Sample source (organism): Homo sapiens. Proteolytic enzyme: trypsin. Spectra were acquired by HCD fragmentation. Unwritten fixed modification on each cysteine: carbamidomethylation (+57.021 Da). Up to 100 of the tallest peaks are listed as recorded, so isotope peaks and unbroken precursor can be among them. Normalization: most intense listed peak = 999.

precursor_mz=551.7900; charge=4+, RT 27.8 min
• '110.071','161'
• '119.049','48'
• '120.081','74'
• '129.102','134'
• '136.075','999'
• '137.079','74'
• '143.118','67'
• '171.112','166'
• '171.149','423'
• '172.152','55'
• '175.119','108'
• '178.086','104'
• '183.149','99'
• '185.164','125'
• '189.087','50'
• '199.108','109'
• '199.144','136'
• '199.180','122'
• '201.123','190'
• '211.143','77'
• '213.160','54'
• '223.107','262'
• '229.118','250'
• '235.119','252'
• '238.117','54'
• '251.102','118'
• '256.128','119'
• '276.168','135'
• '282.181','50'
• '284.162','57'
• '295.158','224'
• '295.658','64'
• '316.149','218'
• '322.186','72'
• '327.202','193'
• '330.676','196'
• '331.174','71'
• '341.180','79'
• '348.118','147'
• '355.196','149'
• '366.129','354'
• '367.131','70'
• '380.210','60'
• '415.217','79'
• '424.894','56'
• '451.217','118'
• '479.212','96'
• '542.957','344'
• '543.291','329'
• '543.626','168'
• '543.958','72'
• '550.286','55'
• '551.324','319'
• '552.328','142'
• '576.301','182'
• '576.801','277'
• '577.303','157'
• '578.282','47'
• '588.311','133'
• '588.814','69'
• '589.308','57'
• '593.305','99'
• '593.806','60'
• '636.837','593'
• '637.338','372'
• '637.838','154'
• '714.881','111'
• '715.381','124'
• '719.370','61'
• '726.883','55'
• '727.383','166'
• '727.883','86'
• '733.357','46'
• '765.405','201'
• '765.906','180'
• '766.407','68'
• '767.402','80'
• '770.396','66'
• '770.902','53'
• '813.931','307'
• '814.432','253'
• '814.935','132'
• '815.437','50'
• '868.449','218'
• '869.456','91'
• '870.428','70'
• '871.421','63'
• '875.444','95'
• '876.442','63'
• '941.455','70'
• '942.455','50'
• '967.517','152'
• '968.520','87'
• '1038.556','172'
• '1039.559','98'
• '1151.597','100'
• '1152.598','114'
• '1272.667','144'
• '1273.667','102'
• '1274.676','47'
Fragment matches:
  175.119 y1
  322.186 y2
  276.168 y4^2
  767.402 y6
  868.449 y7
  967.517 y8
  1038.556 y9
  588.311 y10^2
  1272.667 y11
  636.837 y11^2
  424.894 y11^3
  714.881 y13^2
  765.405 y14^2
  813.931 y15^2
  542.957 y15^3
  251.102 b2
  366.129 b3
  479.212 b4
  578.282 b5
  719.370 b14^2
  348.118 b3-H2O
  223.107 a2
  451.217 a4
  550.286 a5
  143.118 internal-AV-CO
  171.112 internal-AV
  185.164 internal-LV-CO
  199.108 internal-PT
  201.123 internal-VT
  213.160 internal-LV
  229.118 internal-DL
  235.119 internal-PH
  238.117 internal-PTG-H2O
  256.128 internal-PTG
  316.149 internal-SDL
  355.196 internal-VPTG
  415.217 internal-SDLV
  589.308 internal-PTGVPH
  110.071 imm(H)
  120.081 imm(F)
  136.075 imm(Y)
  137.079 imm(Y) M+1
  367.131 b3 M+1
  543.291 y15^3 M+1
  543.626 y15^3 M+2
  543.958 y15^3 M+3
  588.814 y10^2 M+1
  637.338 y11^2 M+1
  637.838 y11^2 M+2
  715.381 y13^2 M+1
  765.906 y14^2 M+1
  766.407 y14^2 M+2
  814.432 y15^2 M+1
  814.935 y15^2 M+2
  815.437 y15^2 M+3
  869.456 y7 M+1
  968.520 y8 M+1
  1039.559 y9 M+1
  1273.667 y11 M+1
  1274.676 y11 M+2
Best match: YSDLVPTGVPHAVTTDTKFR
Chance of being right: 99%
Runners-up: none in contention
Modified residues: none
Monoisotopic mass: 2203.1273 Da
Precursor error: +1.6 ppm
Matched intensity: 68%
Backbone bonds with an ion: 15 of 19
Neutral mass: 2203.131 Da